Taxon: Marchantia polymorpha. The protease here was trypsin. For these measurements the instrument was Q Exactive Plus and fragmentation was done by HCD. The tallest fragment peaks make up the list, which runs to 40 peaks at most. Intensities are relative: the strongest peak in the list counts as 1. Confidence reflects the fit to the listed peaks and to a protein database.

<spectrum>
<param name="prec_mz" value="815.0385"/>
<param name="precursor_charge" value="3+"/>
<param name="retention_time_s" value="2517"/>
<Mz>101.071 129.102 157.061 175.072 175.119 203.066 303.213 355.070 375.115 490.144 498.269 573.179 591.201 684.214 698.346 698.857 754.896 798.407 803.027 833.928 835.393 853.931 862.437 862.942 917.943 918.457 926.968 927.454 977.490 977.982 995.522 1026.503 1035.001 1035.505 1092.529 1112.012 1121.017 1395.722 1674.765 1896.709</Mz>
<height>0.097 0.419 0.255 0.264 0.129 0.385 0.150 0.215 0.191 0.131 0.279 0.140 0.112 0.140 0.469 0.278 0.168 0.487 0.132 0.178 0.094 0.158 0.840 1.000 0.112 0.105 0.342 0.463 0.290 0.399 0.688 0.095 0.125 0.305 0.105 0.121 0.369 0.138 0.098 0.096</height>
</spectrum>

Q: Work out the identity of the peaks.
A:
m/z 303.213: y2
m/z 995.522: y8
m/z 498.269: y8++
m/z 1395.722: y12
m/z 698.346: y12++
m/z 754.896: y13++
m/z 798.407: y14++
m/z 833.928: y15++
m/z 862.437: y16++
m/z 926.968: y17++
m/z 977.490: y18++
m/z 1035.001: y19++
m/z 1092.529: y20++
m/z 1121.017: y21++
m/z 203.066: b2
m/z 375.115: b4
m/z 490.144: b5
m/z 129.102: y1-H2O
m/z 853.931: y16-NH3++
m/z 917.943: y17-H2O++
m/z 918.457: y17-NH3++
m/z 1026.503: y19-NH3++
m/z 1112.012: y21-H2O++
m/z 573.179: b6-H2O
m/z 175.072: a2
m/z 101.071: Q immonium
m/z 862.942: y16++ M+1
m/z 1035.505: y19++ M+1

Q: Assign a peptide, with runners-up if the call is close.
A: SDGDDTEGASLGNTQPETHLDRK
Reliability: 99%